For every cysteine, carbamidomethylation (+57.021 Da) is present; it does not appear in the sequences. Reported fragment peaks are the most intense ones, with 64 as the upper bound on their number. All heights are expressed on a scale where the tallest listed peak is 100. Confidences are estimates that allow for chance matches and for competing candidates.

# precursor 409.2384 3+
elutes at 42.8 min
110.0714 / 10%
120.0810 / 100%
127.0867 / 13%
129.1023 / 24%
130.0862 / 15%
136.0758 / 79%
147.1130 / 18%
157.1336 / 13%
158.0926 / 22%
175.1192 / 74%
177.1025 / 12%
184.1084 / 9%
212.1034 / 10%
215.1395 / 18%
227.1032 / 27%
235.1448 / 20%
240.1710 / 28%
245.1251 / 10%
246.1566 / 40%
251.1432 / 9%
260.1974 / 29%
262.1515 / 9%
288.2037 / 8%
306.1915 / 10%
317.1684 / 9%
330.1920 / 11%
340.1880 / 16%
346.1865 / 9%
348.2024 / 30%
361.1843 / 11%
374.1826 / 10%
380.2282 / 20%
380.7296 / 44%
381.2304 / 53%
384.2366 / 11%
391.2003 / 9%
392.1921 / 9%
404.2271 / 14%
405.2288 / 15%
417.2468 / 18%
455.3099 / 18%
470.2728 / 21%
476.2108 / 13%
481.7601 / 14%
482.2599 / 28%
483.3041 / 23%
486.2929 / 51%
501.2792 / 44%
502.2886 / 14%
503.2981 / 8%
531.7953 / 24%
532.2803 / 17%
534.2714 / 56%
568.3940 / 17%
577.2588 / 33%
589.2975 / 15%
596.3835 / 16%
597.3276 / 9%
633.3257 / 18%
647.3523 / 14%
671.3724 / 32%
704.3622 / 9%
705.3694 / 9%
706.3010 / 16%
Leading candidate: RGAVVLEPATGR
Estimated probability: 99%
Molecular formula: C52H92N18O16
Mass error: -0.4 ppm
Bonds covered: 6 of 11
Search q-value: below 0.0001
Protein match: Coenzyme A biosynthesis bifunctional protein CoaBC (coaBC, P9WNZ1)
Species: Mycobacterium tuberculosis
Precursor neutral mass: 1224.693 Da
Peak labels: 158.0926 = y1-NH3 | 175.1192 = y1 | 184.1084 = b4-NH3++ | 251.1432 = y5++ | 384.2366 = b4 | 404.2271 = y4 | 455.3099 = a5 | 483.3041 = b5 | 501.2792 = y5 | 568.3940 = a6 | 596.3835 = b6

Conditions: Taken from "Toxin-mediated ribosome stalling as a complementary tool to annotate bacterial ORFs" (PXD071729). Species of origin: Mycobacterium tuberculosis H37Rv. The peptides result from digestion with trypsin. Tandem mass spectra were obtained on Orbitrap Eclipse.